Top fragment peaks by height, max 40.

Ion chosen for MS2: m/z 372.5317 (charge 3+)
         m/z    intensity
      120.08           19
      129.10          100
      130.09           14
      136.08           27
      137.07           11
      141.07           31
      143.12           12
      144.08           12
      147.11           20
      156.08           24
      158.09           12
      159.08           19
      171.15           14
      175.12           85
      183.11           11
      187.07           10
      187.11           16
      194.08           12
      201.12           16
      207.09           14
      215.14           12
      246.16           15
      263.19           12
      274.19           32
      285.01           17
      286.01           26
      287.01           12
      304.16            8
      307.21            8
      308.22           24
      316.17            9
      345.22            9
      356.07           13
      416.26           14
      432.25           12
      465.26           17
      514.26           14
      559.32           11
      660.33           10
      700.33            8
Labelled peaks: 175.12 is y1 +R; 246.16 is y2 +A; 345.22 is y3 +V; 416.26 is y4 +A; 660.33 is y6 +ED; 465.26 is y8^2 +LR; 187.07 is b2 +AD; 700.33 is b6; 158.09 is y1-17; 514.26 is y5-17; 159.08 is a2
Plausible peptides:
  ADLREDAVAR (98%)
Mods: none
Matched intensity: 28%
Measured neutral mass: 1114.573 Da
Order taken from the database: A1-D2, L3-R4, E5-D6

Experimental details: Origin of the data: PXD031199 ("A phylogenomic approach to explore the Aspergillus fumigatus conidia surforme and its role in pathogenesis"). Trypsin shaving of 1e9 conidia for 5 min at 37 C, filtered, acidified, dried; nanoLC (C18, 90 min gradient) on Q Exactive HF, Top15 DDA, positive mode. Conditions of this sample: material: conidial surface peptides (trypsin shaving); medium: potato dextrose agar. enzyme=trypsin. The instrument in this experiment was Q Exactive HF.